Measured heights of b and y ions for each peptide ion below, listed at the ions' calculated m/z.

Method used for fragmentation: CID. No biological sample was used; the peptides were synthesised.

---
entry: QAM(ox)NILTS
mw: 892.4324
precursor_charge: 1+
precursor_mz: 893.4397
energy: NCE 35
mz: [347.138,461.181,574.265,687.349,694.344,788.397]
intensity: [5,5,48,100,10,98]
label: ["b(3)","b(4)","b(5)","b(6)","y(6)","b(7)"]

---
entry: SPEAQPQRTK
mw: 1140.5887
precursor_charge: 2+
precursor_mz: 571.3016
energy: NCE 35
mz: [185.092,248.160,314.135,315.190,379.219,385.172,404.262,414.738,447.725,479.259,498.249,513.230,527.786,532.320,610.283,629.373,738.342,757.432,828.469,894.443,957.511,995.490]
intensity: [6,1,13,3,2,12,9,10,6,21,13,38,18,4,3,100,5,20,29,6,7,12]
label: ["b(2)","y(2)","b(3)","y(5)^2","y(6)^2","b(4)","y(3)","y(7)^2","b(8)^2","y(8)^2","b(9)^2","b(5)","y(9)^2","y(4)","b(6)","y(5)","b(7)","y(6)","y(7)","b(8)","y(8)","b(9)"]

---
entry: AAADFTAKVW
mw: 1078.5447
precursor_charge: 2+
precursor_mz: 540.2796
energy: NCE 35
mz: [205.097,214.119,302.676,304.166,329.146,376.211,388.701,432.261,433.724,438.235,469.243,476.214,503.298,504.761,577.262,604.345,648.299,751.414,776.394,866.441,875.462,937.478]
intensity: [49,5,1,33,10,2,3,20,4,6,16,19,28,9,12,29,21,16,38,38,100,11]
label: ["y(1)","b(3)","y(5)^2","y(2)","b(4)","y(6)^2","b(8)^2","y(3)","y(7)^2","b(9)^2","y(8)^2","b(5)","y(4)","y(9)^2","b(6)","y(5)","b(7)","y(6)","b(8)","y(7)","b(9)","y(8)"]

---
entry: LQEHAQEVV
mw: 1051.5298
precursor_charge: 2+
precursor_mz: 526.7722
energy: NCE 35
mz: [217.155,242.150,346.197,418.698,468.233,508.251,579.289,707.347,811.394,836.390,935.458]
intensity: [4,2,2,10,100,7,2,6,2,15,11]
label: ["y(2)","b(2)","y(3)","b(7)^2","b(8)^2","b(4)","b(5)","b(6)","y(7)","b(7)","b(8)"]

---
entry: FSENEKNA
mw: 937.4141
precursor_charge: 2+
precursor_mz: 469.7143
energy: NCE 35
mz: [204.098,235.108,332.193,368.169,396.180,425.190,461.235,478.193,575.278,607.236,704.321,735.331,791.353]
intensity: [4,13,6,8,6,21,100,2,9,9,25,11,9]
label: ["y(2)","b(2)","y(3)","b(6)^2","y(7)^2","b(7)^2","y(4)","b(4)","y(5)","b(5)","y(6)","b(6)","y(7)"]

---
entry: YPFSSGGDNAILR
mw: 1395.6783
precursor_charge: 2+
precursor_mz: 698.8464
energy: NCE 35
mz: [261.123,288.203,401.287,408.192,451.738,472.324,495.224,568.788,582.256,586.367,617.315,639.277,701.394,758.416,811.326,815.437,902.469,925.369,989.501,996.406,1109.490,1136.569,1222.574,1233.622]
intensity: [14,8,9,14,2,6,14,8,8,39,75,3,2,23,17,75,78,2,100,2,4,61,3,4]
label: ["b(2)","y(2)","y(3)","b(3)","y(9)^2","y(4)","b(4)","y(11)^2","b(5)","y(5)","y(12)^2","b(6)","y(6)","y(7)","b(8)","y(8)","y(9)","b(9)","y(10)","b(10)","b(11)","y(11)","b(12)","y(12)"]

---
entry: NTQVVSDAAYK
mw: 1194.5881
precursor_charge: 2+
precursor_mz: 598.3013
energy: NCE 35
mz: [216.098,310.176,327.658,344.156,377.193,381.213,426.727,443.225,452.250,490.756,541.280,542.293,567.277,629.325,654.309,744.352,753.378,815.389,852.446,886.427,980.505,1049.490]
intensity: [9,9,5,18,1,6,6,45,6,18,13,23,18,6,56,2,100,2,60,6,36,8]
label: ["b(2)","y(2)","y(6)^2","b(3)","y(7)^2","y(3)","y(8)^2","b(4)","y(4)","y(9)^2","y(10)^2","b(5)","y(5)","b(6)","y(6)","b(7)","y(7)","b(8)","y(8)","b(9)","y(9)","b(10)"]

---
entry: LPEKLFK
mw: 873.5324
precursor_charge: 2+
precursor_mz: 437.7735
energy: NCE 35
mz: [147.113,211.144,294.181,332.705,340.187,364.721,381.231,407.265,468.282,535.360,581.366,664.403,728.434,761.456]
intensity: [3,5,3,2,2,1,100,4,2,5,2,15,8,26]
label: ["y(1)","b(2)","y(2)","y(5)^2","b(3)","b(6)^2","y(6)^2","y(3)","b(4)","y(4)","b(5)","y(5)","b(6)","y(6)"]

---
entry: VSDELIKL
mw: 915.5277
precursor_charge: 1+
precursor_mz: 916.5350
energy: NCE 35
mz: [260.197,302.135,373.281,431.177,486.365,544.261,615.408,657.345,730.435,785.440,817.467]
intensity: [5,4,15,11,11,100,26,97,8,16,3]
label: ["y(2)","b(3)","y(3)","b(4)","y(4)","b(5)","y(5)","b(6)","y(6)","b(7)","y(7)"]

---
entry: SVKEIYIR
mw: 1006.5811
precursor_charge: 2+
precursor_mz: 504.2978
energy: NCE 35
mz: [175.119,187.108,288.203,315.203,411.248,444.245,451.266,460.782,557.329,564.350,693.393,720.393,821.488,833.477]
intensity: [3,3,3,3,100,11,15,4,6,28,55,3,26,5]
label: ["y(1)","b(2)","y(2)","b(3)","y(6)^2","b(4)","y(3)","y(7)^2","b(5)","y(4)","y(5)","b(6)","y(6)","b(7)"]

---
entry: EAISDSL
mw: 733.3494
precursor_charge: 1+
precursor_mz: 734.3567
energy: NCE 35
mz: [219.134,314.171,334.161,401.203,421.193,516.230,534.277,603.262,605.314]
intensity: [4,17,6,21,51,79,57,100,7]
label: ["y(2)","b(3)","y(3)","b(4)","y(4)","b(5)","y(5)","b(6)","y(6)"]

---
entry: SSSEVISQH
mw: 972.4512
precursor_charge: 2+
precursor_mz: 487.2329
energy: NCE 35
mz: [156.077,175.071,242.629,262.103,284.135,371.167,391.146,400.201,443.717,583.320,603.298,690.330,712.362,799.394,818.389]
intensity: [8,9,2,1,5,94,100,22,5,30,46,5,9,31,3]
label: ["y(1)","b(2)","y(4)^2","b(3)","y(2)","y(3)","b(4)","y(7)^2","y(8)^2","y(5)","b(6)","b(7)","y(6)","y(7)","b(8)"]

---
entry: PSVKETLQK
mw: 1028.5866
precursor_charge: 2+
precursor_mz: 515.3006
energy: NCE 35
mz: [147.113,185.092,275.171,284.160,373.724,378.219,388.255,412.255,423.258,442.248,466.774,489.303,541.298,618.346,642.346,746.441,755.430,845.509,883.488,932.541]
intensity: [6,22,12,18,9,1,10,13,28,13,100,45,12,81,9,96,40,64,81,30]
label: ["y(1)","b(2)","y(2)","b(3)","y(6)^2","b(7)^2","y(3)","b(4)","y(7)^2","b(8)^2","y(8)^2","y(4)","b(5)","y(5)","b(6)","y(6)","b(7)","y(7)","b(8)","y(8)"]